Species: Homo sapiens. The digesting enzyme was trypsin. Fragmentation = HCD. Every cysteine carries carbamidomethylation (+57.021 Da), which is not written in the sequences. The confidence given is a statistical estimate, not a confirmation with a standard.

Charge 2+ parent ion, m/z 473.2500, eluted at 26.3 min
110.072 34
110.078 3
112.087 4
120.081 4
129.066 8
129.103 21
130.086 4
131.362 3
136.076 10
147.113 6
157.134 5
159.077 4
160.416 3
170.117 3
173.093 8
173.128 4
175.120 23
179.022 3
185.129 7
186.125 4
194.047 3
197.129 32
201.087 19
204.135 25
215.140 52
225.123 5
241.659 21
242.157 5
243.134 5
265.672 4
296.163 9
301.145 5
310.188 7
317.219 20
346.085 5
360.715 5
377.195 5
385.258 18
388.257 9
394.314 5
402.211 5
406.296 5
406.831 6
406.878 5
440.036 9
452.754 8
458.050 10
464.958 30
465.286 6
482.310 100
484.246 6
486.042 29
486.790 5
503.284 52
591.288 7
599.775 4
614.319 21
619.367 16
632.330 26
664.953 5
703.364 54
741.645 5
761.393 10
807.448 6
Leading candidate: EIAEN[+0.9840]ALGK (prob. 99%)
Molecular formula: C40H68N10O16 | Monoisotopic mass: 944.4815 Da | Precursor error: +4.2 ppm | Intensity explained: 37% | Protein match: Heterogeneous nuclear ribonucleoprotein H3 (HNRNPH3, P31942) | Residues: 68-76 | Precursor neutral mass: 944.485 Da | Stretches of unproven order: E1-I2
Annotation:
y1-H2O: 129.103
y1-NH3: 130.086
y1: 147.113
y2-H2O: 186.125
y2: 204.135
a2: 215.140
b2-H2O: 225.123
b2: 243.134
b3-H2O: 296.163
y3: 317.219
y4: 388.257
y5: 503.284
y6-H2O: 614.319
y6: 632.330
y7: 703.364